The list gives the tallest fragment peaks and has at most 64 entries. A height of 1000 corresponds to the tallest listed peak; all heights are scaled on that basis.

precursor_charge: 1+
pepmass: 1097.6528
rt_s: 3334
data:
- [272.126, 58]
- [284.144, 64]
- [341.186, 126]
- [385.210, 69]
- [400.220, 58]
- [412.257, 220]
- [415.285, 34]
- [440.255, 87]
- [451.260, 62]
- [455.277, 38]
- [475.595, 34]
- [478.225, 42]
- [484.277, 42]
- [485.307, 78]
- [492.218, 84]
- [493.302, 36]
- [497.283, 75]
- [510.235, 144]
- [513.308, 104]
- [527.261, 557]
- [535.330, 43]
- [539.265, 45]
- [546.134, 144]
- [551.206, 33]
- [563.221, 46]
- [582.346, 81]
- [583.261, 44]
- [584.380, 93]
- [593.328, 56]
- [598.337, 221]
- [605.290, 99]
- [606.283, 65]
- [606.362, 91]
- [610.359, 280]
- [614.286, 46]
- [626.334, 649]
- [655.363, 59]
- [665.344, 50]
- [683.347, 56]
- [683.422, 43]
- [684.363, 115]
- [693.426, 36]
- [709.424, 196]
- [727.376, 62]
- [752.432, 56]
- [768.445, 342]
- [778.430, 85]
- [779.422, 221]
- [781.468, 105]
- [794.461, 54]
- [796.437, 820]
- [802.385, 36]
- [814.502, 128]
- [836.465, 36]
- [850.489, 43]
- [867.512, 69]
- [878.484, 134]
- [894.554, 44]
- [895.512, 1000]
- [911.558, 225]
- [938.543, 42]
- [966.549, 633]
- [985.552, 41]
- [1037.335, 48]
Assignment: WPKDVGIVAL
Probability correct: 99%
Could also be: nothing close
Mods: none; Formula: C53H84N12O13; Precursor error: +15.9 ppm; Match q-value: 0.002; Protein match: Hydroxymethylglutaryl-CoA synthase, cytoplasmic (HMGCS1, Q01581); Residues: 13-22; Taxon: Homo sapiens
Assigned peaks:
int DVG: 272.126
b2: 284.144
int PKD: 341.186
int DVGI: 385.210
int KDVG: 400.220
y4: 415.285
int PKDV: 440.255
b4: 527.261
a5: 598.337
int PKDVGI: 610.359
b5: 626.334
a6: 655.363
b6-H2O: 665.344
b6: 683.347
a7: 768.445
b7-H2O: 778.430
b7-NH3: 779.422
b7: 796.437
y8: 814.502
a8: 867.512
b8-NH3: 878.484
y9-NH3: 894.554
b8: 895.512
y9: 911.558
a9: 938.543
b9: 966.549

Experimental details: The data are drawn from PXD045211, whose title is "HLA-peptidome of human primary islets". Species of origin: Homo sapiens. Digestion protocol: none (no protease). The measurements were made on timsTOF SCP.